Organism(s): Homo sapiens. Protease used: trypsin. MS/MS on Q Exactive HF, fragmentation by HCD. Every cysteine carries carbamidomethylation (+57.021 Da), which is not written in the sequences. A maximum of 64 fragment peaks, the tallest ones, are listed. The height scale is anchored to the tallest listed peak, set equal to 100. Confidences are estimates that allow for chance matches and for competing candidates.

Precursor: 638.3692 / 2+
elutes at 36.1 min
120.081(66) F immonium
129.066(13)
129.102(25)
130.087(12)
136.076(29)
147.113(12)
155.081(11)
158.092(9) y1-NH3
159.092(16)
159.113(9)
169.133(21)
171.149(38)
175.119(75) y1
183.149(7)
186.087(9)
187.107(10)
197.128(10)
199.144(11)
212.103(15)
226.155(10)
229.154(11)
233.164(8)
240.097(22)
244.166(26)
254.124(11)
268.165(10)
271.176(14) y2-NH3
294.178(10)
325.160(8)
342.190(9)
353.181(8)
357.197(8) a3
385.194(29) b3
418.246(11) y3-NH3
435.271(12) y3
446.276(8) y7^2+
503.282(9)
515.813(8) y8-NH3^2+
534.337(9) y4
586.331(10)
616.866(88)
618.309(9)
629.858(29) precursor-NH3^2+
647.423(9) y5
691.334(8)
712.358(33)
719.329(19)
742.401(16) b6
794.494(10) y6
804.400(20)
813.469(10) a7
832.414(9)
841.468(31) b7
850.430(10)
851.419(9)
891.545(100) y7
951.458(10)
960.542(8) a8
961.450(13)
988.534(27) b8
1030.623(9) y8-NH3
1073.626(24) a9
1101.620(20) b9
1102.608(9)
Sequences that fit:
1. [+43.0058]-ANRPFLVFIR	65%
2. none of these	35%
Neutral mass: 1274.724 Da